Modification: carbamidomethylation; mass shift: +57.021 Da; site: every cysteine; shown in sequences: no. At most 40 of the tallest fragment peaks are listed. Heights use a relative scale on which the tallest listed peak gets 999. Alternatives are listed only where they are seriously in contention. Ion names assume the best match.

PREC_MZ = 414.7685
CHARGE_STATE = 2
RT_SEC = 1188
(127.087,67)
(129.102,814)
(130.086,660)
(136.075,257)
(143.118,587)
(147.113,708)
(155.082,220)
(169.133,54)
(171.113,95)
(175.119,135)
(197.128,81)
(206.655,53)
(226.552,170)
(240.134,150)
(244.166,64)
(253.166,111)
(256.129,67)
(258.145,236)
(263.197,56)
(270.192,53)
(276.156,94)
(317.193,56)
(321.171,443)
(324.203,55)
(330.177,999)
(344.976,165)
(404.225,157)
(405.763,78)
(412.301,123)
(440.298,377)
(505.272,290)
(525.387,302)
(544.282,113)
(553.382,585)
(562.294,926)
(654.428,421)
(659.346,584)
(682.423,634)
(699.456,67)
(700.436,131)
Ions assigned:
y1 +K: 147.11
y2 +E: 276.16
b2 +LR: 270.19
b4 +AV: 440.30
b5 +L: 553.38
b6 +E: 682.42
y1-H2O: 129.10
y1-NH3: 130.09
y2-H2O: 258.15
b2-NH3: 253.17
b3-NH3: 324.20
a4: 412.30
a5: 525.39
a6: 654.43
p-H2O++: 405.76
Proposed peptide: LRAVLEK
Posterior probability: 98%
Not ruled out: none found
Molecular formula: C37H69N11O10
Calculated monoisotopic mass: 827.5229 Da
Backbone bonds with an ion: 4 of 6
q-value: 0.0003
Species: Fervidobacterium pennivorans

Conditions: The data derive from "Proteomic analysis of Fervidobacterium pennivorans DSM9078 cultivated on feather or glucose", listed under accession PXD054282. Source organism: Fervidobacterium pennivorans DSM 9078. Proteins were extracted by bead-beating, briefly run into SDS-PAGE as a single band, alkylated and digested with trypsin. Peptides were analysed on an Orbitrap Exploris 480 in data-dependent mode and quantified by spectral counting. Experimental condition: strain: DSM 9078; genome: CP003260. Proteolytic enzyme: trypsin. The mass spectrometer used for acquisition was Orbitrap Exploris 480.